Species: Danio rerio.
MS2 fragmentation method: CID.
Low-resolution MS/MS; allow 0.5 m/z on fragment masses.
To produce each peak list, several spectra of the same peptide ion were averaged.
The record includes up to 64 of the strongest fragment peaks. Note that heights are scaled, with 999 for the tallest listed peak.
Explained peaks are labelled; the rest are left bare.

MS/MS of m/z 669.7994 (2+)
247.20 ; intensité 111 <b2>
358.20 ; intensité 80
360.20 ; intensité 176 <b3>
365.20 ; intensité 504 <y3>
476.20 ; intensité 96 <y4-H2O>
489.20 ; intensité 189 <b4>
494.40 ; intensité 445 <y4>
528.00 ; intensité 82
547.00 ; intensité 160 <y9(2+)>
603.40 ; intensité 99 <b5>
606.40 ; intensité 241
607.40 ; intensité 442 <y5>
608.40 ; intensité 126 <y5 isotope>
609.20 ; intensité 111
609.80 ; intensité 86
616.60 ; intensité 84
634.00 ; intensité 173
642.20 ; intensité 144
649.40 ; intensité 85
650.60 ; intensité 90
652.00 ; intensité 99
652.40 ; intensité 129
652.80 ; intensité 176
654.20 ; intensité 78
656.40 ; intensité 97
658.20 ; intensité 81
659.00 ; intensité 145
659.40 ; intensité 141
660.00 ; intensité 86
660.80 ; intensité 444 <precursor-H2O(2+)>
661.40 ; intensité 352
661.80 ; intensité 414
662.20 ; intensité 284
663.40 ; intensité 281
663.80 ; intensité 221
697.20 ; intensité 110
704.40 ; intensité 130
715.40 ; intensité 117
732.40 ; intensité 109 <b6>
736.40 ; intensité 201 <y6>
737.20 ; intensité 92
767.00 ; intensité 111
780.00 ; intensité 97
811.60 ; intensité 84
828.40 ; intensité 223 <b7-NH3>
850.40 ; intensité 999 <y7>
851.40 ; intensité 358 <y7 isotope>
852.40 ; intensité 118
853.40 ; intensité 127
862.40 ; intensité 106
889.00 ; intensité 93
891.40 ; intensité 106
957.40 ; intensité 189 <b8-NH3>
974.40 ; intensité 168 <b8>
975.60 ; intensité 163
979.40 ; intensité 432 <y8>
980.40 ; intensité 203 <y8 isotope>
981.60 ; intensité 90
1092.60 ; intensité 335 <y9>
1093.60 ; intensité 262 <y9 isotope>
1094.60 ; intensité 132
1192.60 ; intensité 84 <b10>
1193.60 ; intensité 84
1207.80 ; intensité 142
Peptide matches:
#1 MDLENEIESMK - 99%
PTMs: none
Calculated mass: 1337.5843 Da
Share of listed intensity explained: 53%
Bonds covered: 8 of 10
Residues whose order the peaks leave open: M1-D2, S9-M10